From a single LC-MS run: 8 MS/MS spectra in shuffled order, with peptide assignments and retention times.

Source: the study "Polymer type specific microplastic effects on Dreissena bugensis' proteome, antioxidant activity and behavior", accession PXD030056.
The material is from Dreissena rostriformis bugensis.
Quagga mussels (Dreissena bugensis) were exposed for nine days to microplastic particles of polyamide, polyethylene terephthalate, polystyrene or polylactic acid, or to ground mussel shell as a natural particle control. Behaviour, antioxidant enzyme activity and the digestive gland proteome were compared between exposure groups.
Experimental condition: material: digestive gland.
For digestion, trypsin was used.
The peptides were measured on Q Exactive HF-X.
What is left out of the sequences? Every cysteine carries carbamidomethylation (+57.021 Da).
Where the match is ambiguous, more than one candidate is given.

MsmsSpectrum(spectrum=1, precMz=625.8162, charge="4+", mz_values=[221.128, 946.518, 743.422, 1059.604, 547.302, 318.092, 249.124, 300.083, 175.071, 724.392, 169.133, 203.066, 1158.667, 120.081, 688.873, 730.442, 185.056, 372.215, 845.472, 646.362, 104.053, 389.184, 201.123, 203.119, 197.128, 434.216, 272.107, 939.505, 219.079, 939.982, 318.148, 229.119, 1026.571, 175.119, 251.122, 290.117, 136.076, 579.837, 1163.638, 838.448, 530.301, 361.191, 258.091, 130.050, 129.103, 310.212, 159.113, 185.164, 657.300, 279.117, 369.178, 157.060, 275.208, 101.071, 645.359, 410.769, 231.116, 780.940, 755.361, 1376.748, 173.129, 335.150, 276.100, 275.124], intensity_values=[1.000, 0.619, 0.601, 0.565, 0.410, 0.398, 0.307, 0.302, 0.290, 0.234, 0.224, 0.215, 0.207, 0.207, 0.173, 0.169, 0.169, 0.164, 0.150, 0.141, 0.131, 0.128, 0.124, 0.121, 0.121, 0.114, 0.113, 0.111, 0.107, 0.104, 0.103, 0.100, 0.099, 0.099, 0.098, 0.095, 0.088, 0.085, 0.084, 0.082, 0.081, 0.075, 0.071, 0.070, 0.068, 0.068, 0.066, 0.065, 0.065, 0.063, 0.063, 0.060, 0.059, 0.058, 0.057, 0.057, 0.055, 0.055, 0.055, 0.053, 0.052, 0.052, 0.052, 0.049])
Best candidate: TFMGSVSDYVLHHSPVPVLVCR
Posterior probability: 0.99
Peak assignments:
- 175.119: y1
- 335.150: y2
- 434.216: y3
- 547.302: y4
- 646.362: y5
- 743.422: y6
- 372.215: y6^2
- 1026.571: y9
- 1163.638: y10
- 838.448: y14^2
- 249.124: b2
- 231.116: b2-H2O
- 221.128: a2
- 258.091: int MGS-H2O
- 276.100: int MGS
- 310.212: int PVL
- 104.053: imm. M
- 120.081: imm. F
- 136.076: imm. Y
tR = 138.3 min

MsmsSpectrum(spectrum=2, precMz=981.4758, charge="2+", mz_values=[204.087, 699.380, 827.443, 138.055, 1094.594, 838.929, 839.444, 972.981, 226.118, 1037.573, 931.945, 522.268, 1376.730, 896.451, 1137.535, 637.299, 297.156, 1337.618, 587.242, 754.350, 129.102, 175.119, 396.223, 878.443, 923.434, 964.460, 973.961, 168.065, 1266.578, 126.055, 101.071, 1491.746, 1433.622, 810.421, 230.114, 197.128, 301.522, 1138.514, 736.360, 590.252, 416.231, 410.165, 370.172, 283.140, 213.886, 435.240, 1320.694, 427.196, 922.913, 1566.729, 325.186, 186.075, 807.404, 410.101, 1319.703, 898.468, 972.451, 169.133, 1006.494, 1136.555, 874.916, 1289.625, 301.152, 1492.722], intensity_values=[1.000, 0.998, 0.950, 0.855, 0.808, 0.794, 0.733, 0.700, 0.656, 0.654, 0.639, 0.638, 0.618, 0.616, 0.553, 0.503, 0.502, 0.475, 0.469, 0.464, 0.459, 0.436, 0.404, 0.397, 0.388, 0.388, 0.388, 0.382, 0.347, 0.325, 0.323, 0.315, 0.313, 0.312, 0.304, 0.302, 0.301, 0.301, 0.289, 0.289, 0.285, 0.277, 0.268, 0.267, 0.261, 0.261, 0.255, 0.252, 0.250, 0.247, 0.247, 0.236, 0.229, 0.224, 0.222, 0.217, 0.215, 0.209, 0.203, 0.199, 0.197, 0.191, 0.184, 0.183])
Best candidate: VPQATQAEMQAAVDSCKK
Posterior probability: 0.99
Peak assignments:
- 435.240: y3
- 522.268: y4
- 637.299: y5
- 736.360: y6
- 807.404: y7
- 878.443: y8
- 1006.494: y9
- 1137.535: y10
- 1266.578: y11
- 1337.618: y12
- 1566.729: y14
- 931.945: y17^2
- 197.128: b2
- 325.186: b3
- 396.223: b4
- 129.102: y1-H2O
- 874.916: y16-NH3^2
- 923.434: y17-NH3^2
- 1138.514: b11-NH3
- 169.133: a2
- 972.451: p-H2O^2
- 283.140: int QAT-H2O
- 297.156: int PQA
- 301.152: int QAT
- 101.071: imm. Q
tR = 62.2 min

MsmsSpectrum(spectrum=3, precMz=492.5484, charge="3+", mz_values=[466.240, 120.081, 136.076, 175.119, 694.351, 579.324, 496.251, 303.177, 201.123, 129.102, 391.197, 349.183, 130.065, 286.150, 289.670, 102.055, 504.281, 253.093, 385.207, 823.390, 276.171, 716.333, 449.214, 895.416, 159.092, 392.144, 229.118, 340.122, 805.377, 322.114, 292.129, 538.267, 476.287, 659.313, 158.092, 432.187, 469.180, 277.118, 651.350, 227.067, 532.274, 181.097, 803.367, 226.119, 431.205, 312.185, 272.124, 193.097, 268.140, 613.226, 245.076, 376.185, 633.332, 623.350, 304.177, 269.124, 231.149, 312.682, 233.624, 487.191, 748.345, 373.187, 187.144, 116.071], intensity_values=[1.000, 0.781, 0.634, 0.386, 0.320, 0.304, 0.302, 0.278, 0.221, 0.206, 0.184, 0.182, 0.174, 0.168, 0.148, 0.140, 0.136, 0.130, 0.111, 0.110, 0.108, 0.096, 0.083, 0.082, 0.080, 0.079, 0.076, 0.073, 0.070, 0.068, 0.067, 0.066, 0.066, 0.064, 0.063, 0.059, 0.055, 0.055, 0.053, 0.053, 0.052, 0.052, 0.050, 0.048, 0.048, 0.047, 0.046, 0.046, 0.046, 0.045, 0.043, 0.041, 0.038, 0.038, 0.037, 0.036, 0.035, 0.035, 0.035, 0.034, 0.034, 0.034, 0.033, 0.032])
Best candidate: DHSFWSGYFSSR
Posterior probability: 0.99
Peak assignments:
- 175.119: y1
- 349.183: y3
- 496.251: y4
- 659.313: y5
- 716.333: y6
- 803.367: y7
- 253.093: b2
- 340.122: b3
- 487.191: b4
- 158.092: y1-NH3
- 322.114: b3-H2O
- 469.180: b4-H2O
- 120.081: imm. F
- 136.076: imm. Y
- 159.092: imm. W
Further peaks fit a co-eluting peptide: FKDIFEDIYQR/3 at m/z 491.92, with b2 276.171, y2 303.177, b3 391.197, y3 466.240, b4 504.281, y4 579.324, b5 651.350, y5 694.351, y6 823.390, b7 895.416
tR = 102.7 min

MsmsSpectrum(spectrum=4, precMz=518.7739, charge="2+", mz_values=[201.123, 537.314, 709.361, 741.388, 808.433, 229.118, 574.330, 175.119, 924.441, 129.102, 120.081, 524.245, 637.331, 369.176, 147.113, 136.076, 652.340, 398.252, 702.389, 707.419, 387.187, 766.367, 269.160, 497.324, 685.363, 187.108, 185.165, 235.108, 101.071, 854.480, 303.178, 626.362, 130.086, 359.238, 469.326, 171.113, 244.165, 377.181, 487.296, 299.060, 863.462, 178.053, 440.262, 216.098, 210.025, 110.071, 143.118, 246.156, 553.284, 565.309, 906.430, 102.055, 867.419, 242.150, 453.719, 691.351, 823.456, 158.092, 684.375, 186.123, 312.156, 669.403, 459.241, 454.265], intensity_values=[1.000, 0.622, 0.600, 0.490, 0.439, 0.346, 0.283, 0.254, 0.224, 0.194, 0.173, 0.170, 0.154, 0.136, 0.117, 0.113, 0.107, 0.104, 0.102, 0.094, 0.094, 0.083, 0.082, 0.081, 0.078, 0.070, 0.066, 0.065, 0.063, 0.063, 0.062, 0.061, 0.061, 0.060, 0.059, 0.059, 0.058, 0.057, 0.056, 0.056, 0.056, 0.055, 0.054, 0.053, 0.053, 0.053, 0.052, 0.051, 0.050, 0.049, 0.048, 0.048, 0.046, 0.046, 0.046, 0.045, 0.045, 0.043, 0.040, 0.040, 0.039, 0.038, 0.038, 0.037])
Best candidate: DIVGSYNIR
Posterior probability: 0.99
Peak assignments:
- 175.119: y1
- 565.309: y4
- 652.340: y5
- 709.361: y6
- 808.433: y7
- 229.118: b2
- 158.092: y1-NH3
- 691.351: y6-H2O
- 201.123: a2
- 136.076: imm. Y
Further peaks fit a co-eluting peptide: RLQVEDLQSQLAR/3 at m/z 519.29, with y2 246.156, y3 359.238, b3 398.252, y4 487.296, y5 574.330, b5 626.362, y6 702.389, b6 741.388
tR = 76.5 min

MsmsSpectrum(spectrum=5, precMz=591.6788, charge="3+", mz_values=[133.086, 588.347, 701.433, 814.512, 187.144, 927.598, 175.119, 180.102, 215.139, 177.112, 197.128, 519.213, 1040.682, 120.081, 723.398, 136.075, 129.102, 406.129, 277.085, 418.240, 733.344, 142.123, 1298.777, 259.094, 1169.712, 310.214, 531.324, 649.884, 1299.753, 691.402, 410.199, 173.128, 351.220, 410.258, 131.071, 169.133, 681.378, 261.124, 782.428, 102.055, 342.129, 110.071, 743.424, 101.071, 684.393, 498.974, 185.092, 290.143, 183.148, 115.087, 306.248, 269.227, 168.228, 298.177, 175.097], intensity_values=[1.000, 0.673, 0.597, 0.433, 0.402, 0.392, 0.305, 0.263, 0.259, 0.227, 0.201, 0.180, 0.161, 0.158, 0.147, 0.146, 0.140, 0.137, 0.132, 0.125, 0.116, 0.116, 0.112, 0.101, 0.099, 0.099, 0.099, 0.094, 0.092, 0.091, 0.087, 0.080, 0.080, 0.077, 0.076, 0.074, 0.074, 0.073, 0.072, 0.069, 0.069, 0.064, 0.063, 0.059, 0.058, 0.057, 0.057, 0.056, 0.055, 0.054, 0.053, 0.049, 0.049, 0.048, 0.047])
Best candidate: LTLM[Oxidation]EEILLLGLKDR
Posterior probability: 0.99
Peak assignments:
- 175.119: y1
- 290.143: y2
- 418.240: y3
- 531.324: y4
- 588.347: y5
- 701.433: y6
- 351.220: y6^2
- 814.512: y7
- 927.598: y8
- 1040.682: y9
- 1169.712: y10
- 1298.777: y11
- 649.884: y11^2
- 723.398: y12^2
- 215.139: b2
- 733.344: b6
- 691.402: y12-CH4SO^2
- 197.128: b2-H2O
- 310.214: b3-H2O
- 782.428: b7-CH4SO
- 187.144: a2
- 259.094: int EE
- 277.085: int M[Oxidation]E
- 406.129: int M[Oxidation]EE
- 519.213: int LM[Oxidation]EE
- 102.055: imm. E
tR = 133.8 min

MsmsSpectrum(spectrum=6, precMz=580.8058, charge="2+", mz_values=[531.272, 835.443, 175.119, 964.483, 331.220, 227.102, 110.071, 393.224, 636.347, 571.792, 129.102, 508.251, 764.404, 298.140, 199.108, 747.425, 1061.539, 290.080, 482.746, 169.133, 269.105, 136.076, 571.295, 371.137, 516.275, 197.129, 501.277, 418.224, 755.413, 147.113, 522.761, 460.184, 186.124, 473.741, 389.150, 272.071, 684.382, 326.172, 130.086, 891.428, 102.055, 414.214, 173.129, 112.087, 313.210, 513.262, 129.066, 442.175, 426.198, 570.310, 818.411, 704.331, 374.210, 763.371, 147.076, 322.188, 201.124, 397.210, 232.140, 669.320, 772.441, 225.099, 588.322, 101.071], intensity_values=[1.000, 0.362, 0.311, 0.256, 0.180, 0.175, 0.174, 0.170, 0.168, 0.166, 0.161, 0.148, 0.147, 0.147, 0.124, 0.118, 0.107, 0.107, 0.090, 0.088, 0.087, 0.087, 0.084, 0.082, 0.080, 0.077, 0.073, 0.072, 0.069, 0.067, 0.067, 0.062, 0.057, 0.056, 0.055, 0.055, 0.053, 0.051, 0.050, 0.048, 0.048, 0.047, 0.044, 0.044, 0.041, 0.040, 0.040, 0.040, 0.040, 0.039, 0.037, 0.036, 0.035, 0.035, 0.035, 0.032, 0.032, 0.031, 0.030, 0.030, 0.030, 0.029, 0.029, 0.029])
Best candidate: VPEAQKDAFR
Posterior probability: 0.99
Peak assignments:
- 175.119: y1
- 322.188: y2
- 393.224: y3
- 508.251: y4
- 636.347: y5
- 764.404: y6
- 835.443: y7
- 418.224: y7^2
- 964.483: y8
- 482.746: y8^2
- 1061.539: y9
- 531.272: y9^2
- 197.129: b2
- 326.172: b3
- 397.210: b4
- 818.411: y7-NH3
- 473.741: y8-H2O^2
- 522.761: y9-NH3^2
- 169.133: a2
- 199.108: int PE-CO
- 227.102: int PE
- 298.140: int PEA
- 426.198: int PEAQ
- 669.320: int PEAQKD
- 101.071: imm. Q
- 102.055: imm. E
- 112.087: imm. R-NH3
Further peaks fit a co-eluting peptide: ECVAIAADRR/2 at m/z 580.79, with b2 290.080, y2 331.220, b3 389.150, b4 460.184, y5 588.322, y7 772.441
tR = 35.8 min

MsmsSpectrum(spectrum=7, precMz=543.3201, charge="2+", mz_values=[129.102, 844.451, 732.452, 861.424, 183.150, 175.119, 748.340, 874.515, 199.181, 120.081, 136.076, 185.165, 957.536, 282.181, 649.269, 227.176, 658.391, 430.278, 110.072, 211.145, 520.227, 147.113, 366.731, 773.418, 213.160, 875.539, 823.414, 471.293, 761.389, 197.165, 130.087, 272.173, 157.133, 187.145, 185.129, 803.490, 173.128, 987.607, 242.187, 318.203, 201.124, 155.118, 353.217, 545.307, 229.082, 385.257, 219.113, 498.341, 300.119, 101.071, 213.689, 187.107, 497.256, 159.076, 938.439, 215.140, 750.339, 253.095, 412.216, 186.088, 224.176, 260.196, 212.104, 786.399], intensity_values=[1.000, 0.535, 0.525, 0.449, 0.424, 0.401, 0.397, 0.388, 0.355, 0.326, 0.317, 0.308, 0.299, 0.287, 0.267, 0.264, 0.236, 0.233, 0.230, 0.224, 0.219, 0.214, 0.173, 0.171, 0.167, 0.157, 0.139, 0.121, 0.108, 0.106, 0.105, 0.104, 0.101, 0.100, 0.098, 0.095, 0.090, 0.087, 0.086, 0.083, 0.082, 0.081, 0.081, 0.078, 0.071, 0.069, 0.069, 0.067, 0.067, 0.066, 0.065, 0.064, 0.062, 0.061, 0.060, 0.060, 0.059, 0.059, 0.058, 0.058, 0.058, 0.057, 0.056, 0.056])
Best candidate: KLADLDGVVR
Posterior probability: 0.99
Peak assignments:
- 175.119: y1
- 430.278: y4
- 545.307: y5
- 658.391: y6
- 773.418: y7
- 844.451: y8
- 957.536: y9
- 242.187: b2
- 224.176: b2-H2O
Further peaks fit a co-eluting peptide: LIIVEGCQR/2 at m/z 544.30, with b2 227.176, y4 520.227, y5 649.269, y6 748.340, y7 861.424
tR = 64.1 min

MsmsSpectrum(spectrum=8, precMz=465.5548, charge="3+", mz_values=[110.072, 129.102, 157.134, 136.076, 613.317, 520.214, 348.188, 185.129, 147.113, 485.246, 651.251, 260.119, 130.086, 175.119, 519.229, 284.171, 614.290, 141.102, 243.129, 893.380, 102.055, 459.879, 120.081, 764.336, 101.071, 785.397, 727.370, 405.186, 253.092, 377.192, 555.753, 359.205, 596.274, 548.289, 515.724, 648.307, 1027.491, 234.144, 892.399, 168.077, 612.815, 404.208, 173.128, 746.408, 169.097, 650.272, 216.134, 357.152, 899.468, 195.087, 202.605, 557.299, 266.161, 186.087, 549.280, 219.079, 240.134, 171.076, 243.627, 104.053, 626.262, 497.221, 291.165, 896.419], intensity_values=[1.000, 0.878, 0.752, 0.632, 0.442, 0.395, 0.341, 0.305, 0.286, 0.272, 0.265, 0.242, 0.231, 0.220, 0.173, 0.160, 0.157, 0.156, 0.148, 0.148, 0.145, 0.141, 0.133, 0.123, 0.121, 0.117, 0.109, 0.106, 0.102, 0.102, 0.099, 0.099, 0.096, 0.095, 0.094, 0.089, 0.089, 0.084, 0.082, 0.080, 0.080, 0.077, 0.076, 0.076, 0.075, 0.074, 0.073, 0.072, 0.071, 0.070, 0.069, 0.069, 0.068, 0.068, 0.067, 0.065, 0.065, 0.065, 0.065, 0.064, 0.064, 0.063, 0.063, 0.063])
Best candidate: QGVHDMLEHGGSK
Posterior probability: 0.99
Peak assignments:
- 147.113: y1
- 234.144: y2
- 291.165: y3
- 348.188: y4
- 485.246: y5
- 243.129: y5^2
- 614.290: y6
- 727.370: y7
- 555.753: y10^2
- 186.087: b2
- 129.102: y1-H2O
- 130.086: y1-NH3
- 216.134: y2-H2O
- 596.274: y6-H2O
- 168.077: b2-H2O
- 404.208: b4-H2O
- 405.186: b4-NH3
- 202.605: b4-H2O^2
- 519.229: b5-H2O
- 520.214: b5-NH3
- 260.119: b5-H2O^2
- 650.272: b6-H2O
- 651.251: b6-NH3
- 764.336: b7-NH3
- 892.399: b8-H2O
- 893.380: b8-NH3
- 515.724: b9-NH3^2
- 101.071: a1
- 459.879: p-NH3^3
- 195.087: int HG
- 253.092: int HD
- 102.055: imm. E
- 104.053: imm. M
- 110.072: imm. H
tR = 35.4 min